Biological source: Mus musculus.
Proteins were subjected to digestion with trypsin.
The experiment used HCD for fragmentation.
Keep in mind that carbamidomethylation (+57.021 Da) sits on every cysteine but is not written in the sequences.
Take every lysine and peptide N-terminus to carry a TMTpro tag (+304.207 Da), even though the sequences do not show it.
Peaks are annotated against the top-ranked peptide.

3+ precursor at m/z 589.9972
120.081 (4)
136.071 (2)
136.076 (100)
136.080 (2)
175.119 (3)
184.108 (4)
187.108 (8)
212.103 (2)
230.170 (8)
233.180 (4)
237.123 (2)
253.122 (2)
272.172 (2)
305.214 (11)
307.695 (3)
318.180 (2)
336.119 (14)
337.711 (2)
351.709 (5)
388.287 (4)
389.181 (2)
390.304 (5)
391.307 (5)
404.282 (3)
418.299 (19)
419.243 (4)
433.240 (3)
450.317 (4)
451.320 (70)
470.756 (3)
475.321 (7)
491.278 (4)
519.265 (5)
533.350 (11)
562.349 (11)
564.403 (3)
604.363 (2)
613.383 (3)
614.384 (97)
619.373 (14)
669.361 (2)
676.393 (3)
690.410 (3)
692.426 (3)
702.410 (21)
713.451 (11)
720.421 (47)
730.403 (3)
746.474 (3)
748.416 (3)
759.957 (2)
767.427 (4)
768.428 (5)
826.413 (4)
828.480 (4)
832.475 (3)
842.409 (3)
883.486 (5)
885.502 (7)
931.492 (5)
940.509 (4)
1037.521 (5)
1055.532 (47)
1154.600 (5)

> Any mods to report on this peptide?
Negative.

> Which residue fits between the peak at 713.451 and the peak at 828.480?
It works out to 115.029, which fits aspartate (D) (residue mass 115.027).

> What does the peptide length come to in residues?
The peptide has 11 residues.

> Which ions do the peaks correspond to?
451.320: y1 +K | 614.384: y2 +Y | 307.695: y2^2+ | 713.451: y3 +V | 828.480: y4 +D | 885.502: y5 +G | 418.299: b1 +I | 475.321: b2 +G | 562.349: b3 +S | 619.373: b4 +G | 720.421: b5 +T | 883.486: b6 +Y | 940.509: b7 +G | 1055.532: b8 +D | 1154.600: b9 +V | 702.410: b5-H2O | 1037.521: b8-H2O | 390.304: a1 | 692.426: a5 | 336.119: YGD internal | 136.076: imm(Y) | 305.214: intact tag

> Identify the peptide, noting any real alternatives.
IGSGTYGDVYK
Conf.: 99%